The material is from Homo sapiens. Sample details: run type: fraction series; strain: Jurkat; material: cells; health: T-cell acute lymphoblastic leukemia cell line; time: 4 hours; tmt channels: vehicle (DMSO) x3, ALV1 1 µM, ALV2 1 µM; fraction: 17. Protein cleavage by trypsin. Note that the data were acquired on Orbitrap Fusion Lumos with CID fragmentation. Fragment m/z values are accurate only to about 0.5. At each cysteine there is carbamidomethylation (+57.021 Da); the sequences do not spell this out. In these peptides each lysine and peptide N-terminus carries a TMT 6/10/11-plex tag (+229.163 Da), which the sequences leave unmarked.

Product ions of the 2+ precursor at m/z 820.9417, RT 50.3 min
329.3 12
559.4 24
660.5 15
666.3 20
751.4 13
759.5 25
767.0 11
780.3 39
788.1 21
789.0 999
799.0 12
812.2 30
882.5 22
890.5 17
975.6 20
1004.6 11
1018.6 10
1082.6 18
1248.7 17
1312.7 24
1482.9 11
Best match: VTETVMNGGM(ox)K
Est. probability: 90%
Modified residues: oxidation on M10
Formula: C63[13C]8H123N15[15N]2O22S2
Theoretical neutral mass: 1639.8679 Da
Error: +0.6 ppm
Explained intensity: 17%
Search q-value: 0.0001
Source protein: Serine/threonine-protein phosphatase 6 regulatory subunit 3 (PPP6R3, Q5H9R7)
Residues: 789-799
Residues the ladder does not order: T2-E3, G8-K11
Peak annotations: prec-H2O++ (812.2), b5+ (759.5), b3+ (559.4), y10+ (1312.7), y6+ (882.5), y8+ (1082.6), b10-NH3+ (1248.7), b6+ (890.5), b4+ (660.5), y5+ (751.4), b1+ (329.3), b7+ (1004.6)